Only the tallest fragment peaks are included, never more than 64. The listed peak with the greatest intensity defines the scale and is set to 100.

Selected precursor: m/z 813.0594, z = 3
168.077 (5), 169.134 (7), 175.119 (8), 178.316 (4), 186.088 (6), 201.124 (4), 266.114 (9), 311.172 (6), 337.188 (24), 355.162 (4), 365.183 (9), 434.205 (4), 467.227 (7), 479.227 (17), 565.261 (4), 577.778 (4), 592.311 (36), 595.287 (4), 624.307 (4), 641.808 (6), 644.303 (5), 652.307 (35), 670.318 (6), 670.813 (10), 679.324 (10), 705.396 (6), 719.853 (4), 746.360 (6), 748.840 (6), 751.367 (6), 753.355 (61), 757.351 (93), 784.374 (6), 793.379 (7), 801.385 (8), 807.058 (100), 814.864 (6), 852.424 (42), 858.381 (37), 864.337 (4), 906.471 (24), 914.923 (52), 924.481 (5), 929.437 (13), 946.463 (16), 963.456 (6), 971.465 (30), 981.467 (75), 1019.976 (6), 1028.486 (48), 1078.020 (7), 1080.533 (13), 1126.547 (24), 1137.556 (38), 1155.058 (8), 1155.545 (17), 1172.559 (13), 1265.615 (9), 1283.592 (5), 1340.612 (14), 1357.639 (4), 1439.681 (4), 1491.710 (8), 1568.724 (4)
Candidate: QGPVNLLSDPEQGVEVTGQYER with a sodium ion in place of a proton (+21.982 Da) (unlocalised)
Assignment confidence: good
Fragment matches:
  168.077 b2-H2O
  175.119 y1
  186.088 b2
  201.124 int. LS
  266.114 b3-NH3
  311.172 int. PVN
  355.162 int. PEQ
  365.183 b4-NH3
  467.227 y3
  479.227 b5-NH3
  592.311 b6-NH3
  595.287 y4
  624.307 y11-H2O^2
  652.307 y5
  705.396 b7-NH3
  746.360 y13^2
  751.367 y20^3
  753.355 y6
  807.058 parent-H2O^3
  814.864 y14^2
  852.424 y7
  858.381 y15^2
  914.923 y16^2
  929.437 b9-NH3
  946.463 b9
  963.456 y8-H2O
  971.465 y17^2
  981.467 y8
  1019.976 y18-NH3^2
  1028.486 y18^2
  1078.020 y19^2
  1080.533 y9
  1126.547 y20^2
  1137.556 y10
  1155.058 y21^2
  1172.559 b11
  1265.615 y11
  1283.592 b12-NH3
  1340.612 b13-NH3
  1357.639 b13
  1439.681 b14-NH3
  1491.710 y13
  1568.724 b15-NH3

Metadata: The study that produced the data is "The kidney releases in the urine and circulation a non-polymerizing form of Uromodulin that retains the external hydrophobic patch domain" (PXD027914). In terms of species, the sample is from Homo sapiens. Sample conditions: method: Orbitrap Fusion Lumos, trypsin digest, EThcD. Protease used: trypsin. The experiment used HCD for fragmentation.